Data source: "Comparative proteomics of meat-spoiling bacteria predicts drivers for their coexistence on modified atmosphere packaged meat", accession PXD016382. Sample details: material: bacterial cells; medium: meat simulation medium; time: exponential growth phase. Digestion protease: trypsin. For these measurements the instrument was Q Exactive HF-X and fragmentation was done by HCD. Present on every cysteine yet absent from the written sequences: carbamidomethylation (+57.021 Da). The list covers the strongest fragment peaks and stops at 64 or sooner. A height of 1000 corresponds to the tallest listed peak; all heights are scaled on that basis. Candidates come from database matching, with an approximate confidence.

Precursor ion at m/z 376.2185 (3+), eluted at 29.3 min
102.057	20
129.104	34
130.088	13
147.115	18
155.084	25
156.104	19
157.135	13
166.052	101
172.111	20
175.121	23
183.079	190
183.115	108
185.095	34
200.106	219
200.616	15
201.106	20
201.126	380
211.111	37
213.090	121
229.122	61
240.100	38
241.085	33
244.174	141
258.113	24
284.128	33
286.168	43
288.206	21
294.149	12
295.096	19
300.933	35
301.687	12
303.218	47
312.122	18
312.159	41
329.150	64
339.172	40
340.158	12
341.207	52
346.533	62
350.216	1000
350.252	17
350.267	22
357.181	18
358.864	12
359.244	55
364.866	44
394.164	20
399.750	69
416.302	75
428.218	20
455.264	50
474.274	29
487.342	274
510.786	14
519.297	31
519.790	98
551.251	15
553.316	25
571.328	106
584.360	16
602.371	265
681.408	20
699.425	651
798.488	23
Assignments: 102.057 = imm. E | 129.104 = y1-H2O | 130.088 = y1-NH3 | 147.115 = y1 | 172.111 = a2 | 183.079 = b2-NH3 | 185.095 = int PD-CO | 200.106 = b2 | 201.126 = int EV-CO | 211.111 = int EV-H2O | 213.090 = int PD | 229.122 = int EV | 240.100 = int QE-H2O | 244.174 = y4++ | 258.113 = int QE | 284.128 = int PDA | 301.687 = y5++ | 303.218 = y2 | 312.122 = b3-NH3 | 312.159 = int VPD | 329.150 = b3 | 339.172 = int QEV-H2O | 341.207 = y6-H2O++ | 350.216 = y6++ | 357.181 = int QEV | 399.750 = y7++ | 416.302 = y3 | 428.218 = b4 | 455.264 = y8-H2O++ | 487.342 = y4 | 519.297 = y9-H2O++ | 519.790 = y9-NH3++ | 553.316 = int PDAIR | 584.360 = y5-H2O | 602.371 = y5 | 681.408 = y6-H2O | 699.425 = y6 | 798.488 = y7
Peptide: AQEVPDAIRK
Posterior probability: 0.99
Other contenders: n/a
Mods: none | Calculated monoisotopic mass: 1125.6142 Da | Error: +17.2 ppm | Backbone bonds with an ion: 8 of 9 | Source protein: Small ribosomal subunit protein uS5 (rpsE, A0A1D2L5F4) | Location: 54-63 | Protein's organism: Brochothrix thermosphacta | Neutral mass: 1125.634 Da | Order taken from the database: A1-Q2